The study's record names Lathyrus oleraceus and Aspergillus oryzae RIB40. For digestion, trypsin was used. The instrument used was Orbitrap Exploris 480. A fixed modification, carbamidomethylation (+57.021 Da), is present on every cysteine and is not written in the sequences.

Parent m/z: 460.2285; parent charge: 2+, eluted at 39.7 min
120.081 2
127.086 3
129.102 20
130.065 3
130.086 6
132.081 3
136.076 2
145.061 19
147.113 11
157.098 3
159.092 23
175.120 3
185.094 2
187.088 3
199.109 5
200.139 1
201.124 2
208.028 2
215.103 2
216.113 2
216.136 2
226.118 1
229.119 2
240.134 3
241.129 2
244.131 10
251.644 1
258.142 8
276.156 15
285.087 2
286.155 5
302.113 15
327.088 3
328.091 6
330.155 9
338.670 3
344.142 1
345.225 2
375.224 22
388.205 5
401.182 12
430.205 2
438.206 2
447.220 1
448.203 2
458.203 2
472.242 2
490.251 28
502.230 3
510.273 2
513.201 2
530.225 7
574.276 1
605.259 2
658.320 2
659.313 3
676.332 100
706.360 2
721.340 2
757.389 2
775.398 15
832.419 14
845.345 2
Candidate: SGVWDVEK
ID confidence: 0.99
Other candidates: none
Mods: none | Chemical formula: C41H62N10O14 | Share of listed intensity explained: 83% | Bonds covered: 7 of 7 | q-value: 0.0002 | Measured neutral mass: 918.442 Da | Order not fixed by the main ion series: none
Annotation: y1 at 147.11, y2 at 276.16, y3 at 375.22, y4 at 490.25, y5 at 676.33, y5^2 at 338.67, y6 at 775.40, y6^2 at 388.21, y7 at 832.42, b2 at 145.06, b3 at 244.13, b4 at 430.21, y1-18 at 129.10, y1-17 at 130.09, y2-18 at 258.14, y4-18 at 472.24, y5-18 at 658.32, y5-17^2 at 330.16, y6-18 at 757.39, b3-18 at 226.12, a3 at 216.14, GV internal at 157.10, VE-28 internal at 201.12, DV internal at 215.10, VE internal at 229.12, VW internal at 286.16, WD internal at 302.11, VWD internal at 401.18, GVWD internal at 458.20, WDVE internal at 530.23, immonium W at 159.09